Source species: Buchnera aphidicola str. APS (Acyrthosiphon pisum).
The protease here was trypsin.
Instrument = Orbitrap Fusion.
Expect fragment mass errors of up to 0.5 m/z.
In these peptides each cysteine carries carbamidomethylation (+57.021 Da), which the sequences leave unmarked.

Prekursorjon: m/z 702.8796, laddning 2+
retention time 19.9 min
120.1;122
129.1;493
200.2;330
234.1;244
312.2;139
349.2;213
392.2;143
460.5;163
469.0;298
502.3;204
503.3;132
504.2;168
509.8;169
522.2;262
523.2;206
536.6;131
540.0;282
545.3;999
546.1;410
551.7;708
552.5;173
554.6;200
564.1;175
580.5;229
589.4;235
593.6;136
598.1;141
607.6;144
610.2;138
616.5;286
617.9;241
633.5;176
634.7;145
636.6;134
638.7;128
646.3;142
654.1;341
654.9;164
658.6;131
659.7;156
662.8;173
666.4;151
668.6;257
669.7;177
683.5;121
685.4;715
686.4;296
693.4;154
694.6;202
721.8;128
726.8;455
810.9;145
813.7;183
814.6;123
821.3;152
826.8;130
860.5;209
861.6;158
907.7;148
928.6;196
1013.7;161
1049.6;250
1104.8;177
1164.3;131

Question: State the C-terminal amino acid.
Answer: Residue: lysine (K).

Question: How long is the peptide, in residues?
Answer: The peptide has 12 residues.

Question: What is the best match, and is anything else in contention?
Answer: NLKNNYIPVDSK (99%)

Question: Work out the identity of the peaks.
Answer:
234.1: y2
349.2: y3
545.3: y5
658.6: y6
1049.6: y9
589.4: y10++
860.5: b7
129.1: y1-H2O
200.2: a2